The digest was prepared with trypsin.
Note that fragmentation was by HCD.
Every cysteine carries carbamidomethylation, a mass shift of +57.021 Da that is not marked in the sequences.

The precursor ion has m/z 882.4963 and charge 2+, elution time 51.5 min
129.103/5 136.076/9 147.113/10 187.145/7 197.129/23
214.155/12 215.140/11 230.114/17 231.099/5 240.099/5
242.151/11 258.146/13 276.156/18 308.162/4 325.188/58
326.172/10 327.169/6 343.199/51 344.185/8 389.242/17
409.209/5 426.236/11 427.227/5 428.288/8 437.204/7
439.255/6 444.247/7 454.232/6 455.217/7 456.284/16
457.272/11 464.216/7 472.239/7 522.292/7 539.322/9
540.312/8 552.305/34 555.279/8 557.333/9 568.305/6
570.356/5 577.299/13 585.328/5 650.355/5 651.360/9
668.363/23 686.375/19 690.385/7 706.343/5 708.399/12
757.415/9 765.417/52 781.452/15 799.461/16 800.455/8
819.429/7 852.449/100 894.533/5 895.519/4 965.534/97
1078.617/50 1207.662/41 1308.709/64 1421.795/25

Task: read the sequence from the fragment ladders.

Precursor record: m/z 882.4963 | charge 2+ | neutral mass 1762.978 Da.

Stepping through the y ions from the C-terminus, beginning from water plus a proton (19.018):
y1 147.113: +128.095 = K
y2 276.156: +129.043 = E
y3 389.242: +113.086 = L/I
y4 552.305: +163.063 = Y
y(n) 708.399: +156.094 = perhaps R, or G + V (order unknown)
y(n) 765.417: +57.018 = G
y(n) 852.449: +87.032 = S
y(n) 965.534: +113.085 = L/I
y(n) 1078.617: +113.083 = L/I
y(n) 1207.662: +129.045 = E
y(n) 1308.709: +101.047 = T
y(n) 1421.795: +113.086 = L/I
Delta (MH+ - last y): 342.19 = perhaps R + W (order unknown)

Stepping through the b ions from the N-terminus, beginning from a proton (1.007):
b2 215.140: +214.133 = perhaps L/I + T (order unknown)
b3 343.199: +128.059 = Q
b4 456.284: +113.085 = L/I
b5 557.333: +101.049 = T
b6 686.375: +129.042 = E
b7 799.461: +113.086 = L/I

Reading, N- to C-terminus: {214.133}QLTELLSG{156.094}YLEK (unresolved stretches are given as masses). Any L could be I.

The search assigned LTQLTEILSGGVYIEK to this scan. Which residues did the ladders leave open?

214.133 = LT (calculated 214.132)
156.094 = GV (calculated 156.090)
The peptide's calculated mass is 1762.972 Da.

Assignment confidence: confident
Interpreted peaks: y1 (147.113), y2 (276.156), y3 (389.242), y4 (552.305), y6 (708.399), y7 (765.417), y8 (852.449), y9 (965.534), y10 (1078.617), y11 (1207.662), y12 (1308.709), y13 (1421.795), b2 (215.140), b3 (343.199), b4 (456.284), b5 (557.333), b6 (686.375), b7 (799.461), y1-H2O (129.103), y2-H2O (258.146), y6-H2O (690.385), b2-H2O (197.129), b3-H2O (325.188), b3-NH3 (326.172), b4-NH3 (439.255), b5-H2O (539.322), b6-H2O (668.363), b7-H2O (781.452), b8-H2O (894.533), b8-NH3 (895.519), a2 (187.145), a4 (428.288), internal QL-CO (214.155), internal TQ (230.114), internal TE (231.099), internal QL (242.151), internal LTE (344.185), internal TQLT (444.247), internal QLTE (472.239), imm(Y) (136.076)